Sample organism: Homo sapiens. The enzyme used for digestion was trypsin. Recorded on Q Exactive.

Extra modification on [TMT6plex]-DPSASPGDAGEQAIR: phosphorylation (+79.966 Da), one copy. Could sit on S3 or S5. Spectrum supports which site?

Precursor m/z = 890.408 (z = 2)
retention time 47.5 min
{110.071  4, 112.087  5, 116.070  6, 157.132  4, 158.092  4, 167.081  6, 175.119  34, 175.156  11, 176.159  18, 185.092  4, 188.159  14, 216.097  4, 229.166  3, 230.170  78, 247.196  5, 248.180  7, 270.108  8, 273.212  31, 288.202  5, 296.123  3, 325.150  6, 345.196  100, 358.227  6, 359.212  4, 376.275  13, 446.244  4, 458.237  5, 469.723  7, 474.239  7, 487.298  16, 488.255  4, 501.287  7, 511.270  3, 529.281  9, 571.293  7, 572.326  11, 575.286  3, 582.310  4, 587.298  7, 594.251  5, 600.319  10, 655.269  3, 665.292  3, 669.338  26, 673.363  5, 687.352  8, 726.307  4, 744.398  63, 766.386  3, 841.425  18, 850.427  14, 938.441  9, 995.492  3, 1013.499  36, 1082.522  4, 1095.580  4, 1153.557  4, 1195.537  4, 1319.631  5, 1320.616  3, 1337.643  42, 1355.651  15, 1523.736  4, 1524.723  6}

The assignment to S5 agrees with b3 at 529.281 and b4 at 600.319, while the assignment to S3 does not. S5 is the site: [TMT6plex]-DPSAS[Phospho]PGDAGEQAIR.

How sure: high, 99%
Fragment assignments: 112.087 (immonium R-NH3), 158.092 (y1-NH3), 167.081 (int(PS-H2O)), 175.119 (y1), 185.092 (int(PS)), 230.170 (whole tag), 270.108 (int(PGD)), 288.202 (y2), 345.196 (b1), 487.298 (y4), 501.287 (a3), 511.270 (b3-H2O), 529.281 (b3), 572.326 (a4), 582.310 (b4-H2O), 600.319 (b4), 669.338 (b5-H3PO4), 673.363 (y6), 744.398 (y7), 766.386 (b6-H3PO4), 841.425 (parent-H3PO4++), 938.441 (b8-H3PO4), 995.492 (y10-H2O), 1013.499 (y10), 1082.522 (y11-H3PO4), 1153.557 (y12-H3PO4), 1195.537 (b11-H3PO4), 1337.643 (y14-H3PO4)